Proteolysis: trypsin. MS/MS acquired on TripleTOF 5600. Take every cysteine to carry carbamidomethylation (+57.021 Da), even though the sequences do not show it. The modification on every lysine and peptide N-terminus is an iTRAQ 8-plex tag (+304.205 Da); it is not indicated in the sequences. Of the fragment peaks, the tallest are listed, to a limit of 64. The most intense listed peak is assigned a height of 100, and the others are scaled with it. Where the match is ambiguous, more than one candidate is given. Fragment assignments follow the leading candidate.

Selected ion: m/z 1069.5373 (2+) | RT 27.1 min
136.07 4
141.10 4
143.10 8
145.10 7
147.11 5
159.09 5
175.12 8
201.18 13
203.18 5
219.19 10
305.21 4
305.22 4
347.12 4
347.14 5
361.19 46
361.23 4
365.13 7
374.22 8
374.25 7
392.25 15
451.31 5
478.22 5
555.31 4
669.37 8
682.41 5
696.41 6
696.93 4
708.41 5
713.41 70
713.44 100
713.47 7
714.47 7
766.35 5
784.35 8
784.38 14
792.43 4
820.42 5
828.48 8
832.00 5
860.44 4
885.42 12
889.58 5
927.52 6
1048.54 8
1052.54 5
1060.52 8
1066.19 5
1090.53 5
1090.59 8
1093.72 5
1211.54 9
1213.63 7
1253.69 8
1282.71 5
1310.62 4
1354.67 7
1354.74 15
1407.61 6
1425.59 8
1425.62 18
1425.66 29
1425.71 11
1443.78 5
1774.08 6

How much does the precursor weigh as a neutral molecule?
Taking the proton mass 1.00728 off the m/z and then multiplying by 2 gives 2137.060 Da.

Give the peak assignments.
y1 at 175.12 | y6 at 713.44 | y8 at 927.52 | y9 at 1090.59 | b1 at 392.25 | b2 at 555.31 | b4 at 784.38 | b5 at 885.42 | b7 at 1211.54 | b8 at 1310.62 | b9 at 1425.66 | y6-NH3 at 696.41 | b9-H2O at 1407.61 | prec-H2O²⁺ at 1060.52 | immonium Y at 136.07

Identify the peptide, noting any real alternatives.
SYNDTYYVDPQTVLR (near certain)

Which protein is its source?
phenylalanine--tRNA ligase (Ahy_A04g018428, A0A444ZLT3), residues 150 to 164.

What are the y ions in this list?
y1, y6, y8 and y9.